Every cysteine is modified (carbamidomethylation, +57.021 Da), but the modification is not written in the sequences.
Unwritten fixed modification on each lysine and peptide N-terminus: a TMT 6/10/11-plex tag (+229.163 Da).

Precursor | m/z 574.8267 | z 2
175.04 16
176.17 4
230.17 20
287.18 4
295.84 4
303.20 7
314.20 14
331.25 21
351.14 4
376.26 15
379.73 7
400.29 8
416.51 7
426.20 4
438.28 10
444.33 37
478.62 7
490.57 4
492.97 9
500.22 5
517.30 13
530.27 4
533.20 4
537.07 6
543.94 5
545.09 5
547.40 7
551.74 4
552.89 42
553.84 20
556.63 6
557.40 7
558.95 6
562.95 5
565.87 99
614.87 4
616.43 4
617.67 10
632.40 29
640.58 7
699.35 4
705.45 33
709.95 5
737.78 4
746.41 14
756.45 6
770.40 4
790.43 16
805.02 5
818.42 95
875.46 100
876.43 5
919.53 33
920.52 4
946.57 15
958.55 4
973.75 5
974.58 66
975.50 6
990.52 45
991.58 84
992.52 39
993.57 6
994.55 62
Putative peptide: TLMGWGVR
Estimated confidence: 99%
Next best: n/a
Chemical formula: C49[13C]4H86N13[15N]O12S
Calculated mass: 1147.6375 Da
Explained intensity: 51%
Cleavages seen: 5 of 7
From protein: Ubiquitin-like modifier-activating enzyme ATG7 (ATG7, O95352)
Location: 373-380
Organism: Homo sapiens
Precursor neutral mass: 1147.639 Da
Order not shown by the fragments: M3-G4, W5-G6
Fragment matches:
  175.04 y1
  517.30 y4
  705.45 y6
  818.42 y7
  444.33 b2
  632.40 b4
  875.46 b6
  974.58 b7
  314.20 y3-NH3
  500.22 y4-NH3
  303.20 a1
  547.40 a3
  790.43 a5
  946.57 a7
  331.25 y3 or b1
  565.87 p-H2O++
  876.43 b6 13C
  975.50 b7 13C

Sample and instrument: Taxonomy: Homo sapiens. Conditions of this sample: fraction: 2. The proteins underwent trypsin digestion. Data were collected with CID fragmentation on Orbitrap Fusion Lumos. Fragment tolerance: 0.5 m/z.